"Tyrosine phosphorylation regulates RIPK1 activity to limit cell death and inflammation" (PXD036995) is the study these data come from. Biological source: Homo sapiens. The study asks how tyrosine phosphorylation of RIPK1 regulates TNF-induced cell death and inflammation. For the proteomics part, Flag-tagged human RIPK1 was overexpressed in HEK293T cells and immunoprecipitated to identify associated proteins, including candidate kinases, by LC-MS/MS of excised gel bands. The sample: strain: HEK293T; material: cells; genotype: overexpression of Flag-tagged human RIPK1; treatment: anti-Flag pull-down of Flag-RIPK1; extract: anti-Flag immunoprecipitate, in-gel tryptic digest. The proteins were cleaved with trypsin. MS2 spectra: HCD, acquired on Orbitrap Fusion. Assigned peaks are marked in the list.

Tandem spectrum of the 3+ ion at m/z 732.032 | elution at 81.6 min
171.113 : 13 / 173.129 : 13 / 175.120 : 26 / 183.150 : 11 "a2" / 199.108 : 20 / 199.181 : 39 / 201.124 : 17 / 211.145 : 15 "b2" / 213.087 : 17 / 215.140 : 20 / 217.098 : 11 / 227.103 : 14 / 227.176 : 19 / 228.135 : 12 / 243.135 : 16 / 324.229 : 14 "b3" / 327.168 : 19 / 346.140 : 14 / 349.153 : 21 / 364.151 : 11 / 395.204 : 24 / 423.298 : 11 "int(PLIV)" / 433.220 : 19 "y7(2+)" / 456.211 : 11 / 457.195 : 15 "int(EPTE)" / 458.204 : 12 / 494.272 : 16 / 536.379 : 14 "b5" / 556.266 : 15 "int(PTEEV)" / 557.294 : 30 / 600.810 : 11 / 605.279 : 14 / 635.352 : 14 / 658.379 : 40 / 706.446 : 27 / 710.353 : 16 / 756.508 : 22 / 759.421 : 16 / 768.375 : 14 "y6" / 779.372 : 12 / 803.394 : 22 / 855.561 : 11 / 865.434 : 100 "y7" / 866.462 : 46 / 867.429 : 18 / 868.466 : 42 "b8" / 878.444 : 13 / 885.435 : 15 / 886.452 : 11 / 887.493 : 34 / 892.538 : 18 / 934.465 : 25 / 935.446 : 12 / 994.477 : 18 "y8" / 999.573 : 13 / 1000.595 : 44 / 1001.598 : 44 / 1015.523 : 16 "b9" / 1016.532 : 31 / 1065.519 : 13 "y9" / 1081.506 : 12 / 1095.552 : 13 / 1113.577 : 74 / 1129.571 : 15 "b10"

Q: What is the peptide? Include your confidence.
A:
1) IPLIVC(cam)GDFNAEPTEEVYK | 0.98
Probable co-eluting peptide: FSELPTQMFPEGATPAEITK (3+, m/z 732.03): 364.151 -> b3, 658.379 -> y6, 803.394 -> b7, 1016.532 -> y10, 1081.506 -> b9, 1113.577 -> y11